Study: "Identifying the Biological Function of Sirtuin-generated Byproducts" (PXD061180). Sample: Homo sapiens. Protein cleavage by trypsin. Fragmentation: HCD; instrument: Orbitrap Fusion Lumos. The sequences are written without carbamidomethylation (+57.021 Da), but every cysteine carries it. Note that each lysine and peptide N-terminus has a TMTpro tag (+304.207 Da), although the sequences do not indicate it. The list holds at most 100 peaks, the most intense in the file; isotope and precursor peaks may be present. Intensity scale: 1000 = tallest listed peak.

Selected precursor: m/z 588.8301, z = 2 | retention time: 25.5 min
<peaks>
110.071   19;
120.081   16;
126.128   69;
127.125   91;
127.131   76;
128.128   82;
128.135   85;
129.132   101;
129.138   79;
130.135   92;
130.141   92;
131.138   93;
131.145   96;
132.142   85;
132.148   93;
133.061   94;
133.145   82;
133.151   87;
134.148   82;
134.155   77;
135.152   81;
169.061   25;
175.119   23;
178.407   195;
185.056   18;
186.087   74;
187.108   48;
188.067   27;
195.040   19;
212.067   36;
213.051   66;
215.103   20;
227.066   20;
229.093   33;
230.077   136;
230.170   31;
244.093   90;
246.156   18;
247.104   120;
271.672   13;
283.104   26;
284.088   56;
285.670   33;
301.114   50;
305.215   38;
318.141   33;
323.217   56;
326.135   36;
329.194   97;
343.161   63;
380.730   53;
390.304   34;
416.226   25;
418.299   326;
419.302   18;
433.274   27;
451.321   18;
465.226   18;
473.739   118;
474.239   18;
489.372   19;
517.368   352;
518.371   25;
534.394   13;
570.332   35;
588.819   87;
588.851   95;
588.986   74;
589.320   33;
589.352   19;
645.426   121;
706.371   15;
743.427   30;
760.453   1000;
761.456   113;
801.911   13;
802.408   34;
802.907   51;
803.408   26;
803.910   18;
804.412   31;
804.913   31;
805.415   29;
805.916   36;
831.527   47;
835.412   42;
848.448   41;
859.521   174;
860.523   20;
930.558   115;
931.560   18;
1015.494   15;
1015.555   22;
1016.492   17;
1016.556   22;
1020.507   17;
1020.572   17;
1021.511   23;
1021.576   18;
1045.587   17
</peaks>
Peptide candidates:
  LVQDVANN: confident, 99%
Elemental formula: C44[13C]7H86N12[15N]2O17
Precursor mass error: -1.2 ppm
Bonds covered: 6 of 7
Observed mass: 1175.646 Da
Matched peaks:
- 247.104: y2
- 318.141: y3
- 418.299: b1
- 517.368: b2
- 645.426: b3
- 760.453: b4
- 859.521: b5
- 930.558: b6
- 229.093: y2-H2O
- 230.077: y2-NH3
- 301.114: y3-NH3
- 743.427: b4-NH3
- 390.304: a1
- 489.372: a2
- 831.527: a5
- 186.087: internal-AN
- 187.108: internal-DV-CO
- 215.103: internal-DV
- 244.093: internal-QD
- 343.161: internal-VQD
- 305.215: cleaved tag
- 126.128: tag reporter
- 127.125: tag reporter
- 127.131: tag reporter
- 128.128: tag reporter
- 128.135: tag reporter
- 129.132: tag reporter
- 129.138: tag reporter
- 130.135: tag reporter
- 130.141: tag reporter
- 131.138: tag reporter
- 131.145: tag reporter
- 132.142: tag reporter
- 132.148: tag reporter
- 133.145: tag reporter
- 133.151: tag reporter
- 134.148: tag reporter
- 134.155: tag reporter
- 135.152: tag reporter
- 419.302: b1 iso1
- 518.371: b2 iso1
- 761.456: b4 iso1
- 860.523: b5 iso1
- 931.560: b6 iso1